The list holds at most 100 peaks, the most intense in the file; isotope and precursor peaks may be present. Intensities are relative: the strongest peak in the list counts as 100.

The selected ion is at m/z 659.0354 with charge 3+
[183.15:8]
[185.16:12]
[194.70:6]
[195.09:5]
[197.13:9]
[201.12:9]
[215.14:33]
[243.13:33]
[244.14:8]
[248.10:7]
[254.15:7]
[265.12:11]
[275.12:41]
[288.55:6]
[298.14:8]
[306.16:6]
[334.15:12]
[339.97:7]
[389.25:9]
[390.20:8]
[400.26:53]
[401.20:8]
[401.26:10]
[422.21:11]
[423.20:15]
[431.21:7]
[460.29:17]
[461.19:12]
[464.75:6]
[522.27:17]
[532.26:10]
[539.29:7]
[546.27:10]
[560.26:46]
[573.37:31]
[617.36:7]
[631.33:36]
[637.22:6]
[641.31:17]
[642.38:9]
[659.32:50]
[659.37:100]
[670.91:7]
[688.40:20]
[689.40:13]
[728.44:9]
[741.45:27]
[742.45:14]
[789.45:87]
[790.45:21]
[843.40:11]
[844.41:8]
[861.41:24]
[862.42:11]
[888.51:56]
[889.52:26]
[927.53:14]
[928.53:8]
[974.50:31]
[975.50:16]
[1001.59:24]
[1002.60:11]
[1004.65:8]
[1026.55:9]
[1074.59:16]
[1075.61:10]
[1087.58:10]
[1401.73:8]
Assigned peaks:
- y3 +TIR, 389.25
- y4 +A, 460.29
- y5 +L, 573.37
- y6 +D, 688.40
- y7 +T, 789.45
- y8 +V, 888.51
- y9 +L, 1001.59
- b6, 546.27
- b9 +LDS, 861.41
- b9(2+), 431.21
- b10 +L, 974.50
- b11 +L, 1087.58
- b9-H2O, 843.40
- b9-H2O(2+), 422.21
- internal TDLA, 401.20
- y6+i, 689.40
- y7+i, 790.45
- b9+i, 862.42
- y8+i, 889.52
- b10+i, 975.50
- y9+i, 1002.60
Match: KM(+15.99)AAAGLDSLLVTDLATIR
Certainty: confident, 99%
Mods: oxidation on M2
Formula: C85H151N23O28S
Theoretical neutral mass: 1974.0820 Da
Share of listed intensity explained: 37%
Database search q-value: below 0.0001
From protein: Aminopeptidase P (pepP, Q8KC18)
Protein's organism: Chlorobaculum tepidum
Observed mass: 1974.084 Da

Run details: Sample source (organism): Chlorobaculum tepidum TLS. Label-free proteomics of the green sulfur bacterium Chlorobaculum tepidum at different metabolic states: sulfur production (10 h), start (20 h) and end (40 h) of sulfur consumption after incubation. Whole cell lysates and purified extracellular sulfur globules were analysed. Protein digestion was performed with trypsin. Fragmentation used: HCD.